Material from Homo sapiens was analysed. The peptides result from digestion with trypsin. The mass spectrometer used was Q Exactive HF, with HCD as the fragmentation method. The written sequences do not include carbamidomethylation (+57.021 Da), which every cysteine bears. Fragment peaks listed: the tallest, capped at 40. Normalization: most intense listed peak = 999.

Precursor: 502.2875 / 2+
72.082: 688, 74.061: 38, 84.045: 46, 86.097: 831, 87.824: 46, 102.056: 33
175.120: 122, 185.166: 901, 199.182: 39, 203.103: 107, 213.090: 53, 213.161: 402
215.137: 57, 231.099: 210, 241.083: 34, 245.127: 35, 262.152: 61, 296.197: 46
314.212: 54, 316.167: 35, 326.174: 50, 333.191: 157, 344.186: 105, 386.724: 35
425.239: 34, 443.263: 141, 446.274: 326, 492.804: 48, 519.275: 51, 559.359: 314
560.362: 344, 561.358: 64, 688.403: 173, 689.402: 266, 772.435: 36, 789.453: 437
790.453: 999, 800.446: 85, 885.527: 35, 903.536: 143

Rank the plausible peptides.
{"IMAELLTGR": 0.99}

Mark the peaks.
Imm-T = 74.061, Imm-E-H2O = 84.045, Imm-L/I = 86.097, Imm-E = 102.056, y1 = 175.120, b3 = 316.167, y3 = 333.191, y4 = 446.274, y5 = 559.359, y6 = 688.403, b7 = 772.435

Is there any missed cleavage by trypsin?
No site was missed.